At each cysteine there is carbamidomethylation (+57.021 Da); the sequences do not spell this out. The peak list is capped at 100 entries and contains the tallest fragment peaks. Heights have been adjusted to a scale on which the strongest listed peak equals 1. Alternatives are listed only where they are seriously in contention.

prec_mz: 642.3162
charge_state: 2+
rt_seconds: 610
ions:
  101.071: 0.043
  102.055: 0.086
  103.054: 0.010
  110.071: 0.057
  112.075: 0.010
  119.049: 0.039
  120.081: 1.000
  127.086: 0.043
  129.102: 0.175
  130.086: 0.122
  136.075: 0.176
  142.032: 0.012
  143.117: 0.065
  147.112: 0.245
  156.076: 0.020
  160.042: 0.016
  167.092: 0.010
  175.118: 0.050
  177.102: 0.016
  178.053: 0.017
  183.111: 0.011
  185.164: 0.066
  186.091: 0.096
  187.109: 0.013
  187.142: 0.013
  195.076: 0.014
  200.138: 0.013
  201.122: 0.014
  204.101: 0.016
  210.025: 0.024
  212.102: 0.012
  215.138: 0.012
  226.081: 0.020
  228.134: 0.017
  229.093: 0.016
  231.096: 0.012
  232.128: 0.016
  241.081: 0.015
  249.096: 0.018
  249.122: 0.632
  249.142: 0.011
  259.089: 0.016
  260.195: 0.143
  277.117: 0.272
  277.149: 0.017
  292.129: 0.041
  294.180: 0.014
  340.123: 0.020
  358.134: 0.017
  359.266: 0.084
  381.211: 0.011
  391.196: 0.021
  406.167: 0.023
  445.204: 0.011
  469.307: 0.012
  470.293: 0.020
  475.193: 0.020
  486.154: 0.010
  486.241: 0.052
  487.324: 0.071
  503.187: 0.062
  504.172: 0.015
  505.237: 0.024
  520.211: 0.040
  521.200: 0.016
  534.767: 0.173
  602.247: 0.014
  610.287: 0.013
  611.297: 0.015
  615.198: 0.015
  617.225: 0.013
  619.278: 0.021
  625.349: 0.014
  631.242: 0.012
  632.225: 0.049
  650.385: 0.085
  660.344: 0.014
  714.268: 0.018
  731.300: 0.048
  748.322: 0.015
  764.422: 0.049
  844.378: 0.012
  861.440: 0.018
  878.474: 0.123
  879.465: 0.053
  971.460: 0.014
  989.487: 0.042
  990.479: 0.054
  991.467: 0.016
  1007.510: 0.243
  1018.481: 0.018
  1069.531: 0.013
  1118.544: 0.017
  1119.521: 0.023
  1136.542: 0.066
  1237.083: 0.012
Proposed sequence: FEENNYQVIK (confidence 0.99)
Formula: C58H86N14O19
Error: -1.2 ppm
Protein match: V-type proton ATPase subunit H (vatH, Q8MML6)
Taxon: Dictyostelium discoideum
Fragment matches: 101.071 Q immonium | 102.055 E immonium | 120.081 F immonium | 129.102 y1-H2O | 130.086 y1-NH3 | 136.075 Y immonium | 147.112 y1 | 200.138 int. QV-CO | 228.134 int. QV | 229.093 int. NN | 249.122 a2 | 260.195 y2 | 277.117 b2 | 292.129 int. YQ | 340.123 int. ENN-H2O | 358.134 int. ENN | 359.266 y3 | 391.196 int. YQV | 406.167 b3 | 470.293 y4-NH3 | 487.324 y4 | 505.237 int. NYQV | 520.211 b4 | 521.200 int. ENNY | 617.225 b5-NH3 | 650.385 y5 | 764.422 y6 | 861.440 y7-NH3 | 878.474 y7 | 989.487 y8-H2O | 990.479 y8-NH3 | 1007.510 y8 | 1118.544 y9-H2O | 1119.521 b9-H2O | 1136.542 y9

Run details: Species listed for the study: Dictyostelium discoideum and Salmonella enterica subsp. enterica serovar Typhimurium str. 14028S. Digest: trypsin. Spectra were acquired by HCD fragmentation; the instrument was Q Exactive.